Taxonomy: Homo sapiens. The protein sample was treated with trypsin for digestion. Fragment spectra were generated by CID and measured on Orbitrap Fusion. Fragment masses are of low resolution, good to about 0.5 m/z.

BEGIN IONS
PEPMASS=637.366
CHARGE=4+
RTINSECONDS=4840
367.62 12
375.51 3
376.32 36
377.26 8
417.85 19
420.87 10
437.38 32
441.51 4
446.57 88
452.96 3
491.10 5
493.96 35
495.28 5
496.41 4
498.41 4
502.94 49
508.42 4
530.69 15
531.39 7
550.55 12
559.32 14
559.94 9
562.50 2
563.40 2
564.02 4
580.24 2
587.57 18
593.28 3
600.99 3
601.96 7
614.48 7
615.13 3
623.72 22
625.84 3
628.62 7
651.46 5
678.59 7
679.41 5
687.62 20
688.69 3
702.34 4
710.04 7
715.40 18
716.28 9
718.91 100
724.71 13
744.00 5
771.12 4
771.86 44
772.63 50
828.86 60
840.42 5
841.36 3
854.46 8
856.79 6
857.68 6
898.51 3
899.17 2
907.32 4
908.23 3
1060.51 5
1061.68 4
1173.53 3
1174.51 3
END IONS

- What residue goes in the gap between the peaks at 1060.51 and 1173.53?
  They sit 113.02 apart, and that matches leucine or isoleucine (L/I) (residue mass 113.08).

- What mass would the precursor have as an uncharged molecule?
  2545.435 Da, from (m/z − 1.00728) × 4.

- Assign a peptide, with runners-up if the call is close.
  [+229.1629]-DQGPNVC[+45.9877]ALQQILGTK[+229.1629]K[+229.1629]
Confidence: 99%
Other contenders: nothing close

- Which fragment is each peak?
  367.62 y2²⁺
376.32 y1
377.26 y1 iso1
417.85 y3²⁺
420.87 b6²⁺
446.57 y4²⁺
502.94 y5²⁺
530.69 b8²⁺
559.32 y6²⁺
587.57 b9²⁺
623.72 y7²⁺
651.46 b10²⁺
687.62 y8²⁺
715.40 b11²⁺
744.00 y9²⁺
771.86 b12²⁺
828.86 b13²⁺
840.42 b6
841.36 b6 iso1
854.46 y11²⁺
1060.51 b8
1061.68 b8 iso1
1173.53 b9
1174.51 b9 iso1

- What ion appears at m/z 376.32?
  The signal at m/z 376.32 is annotated y1: the last residue (K), charge 1+.

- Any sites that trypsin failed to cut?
  The enzyme failed to cut after K16, giving a count of 1.

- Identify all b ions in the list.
  b6, b8, b9, b10, b11, b12 and b13.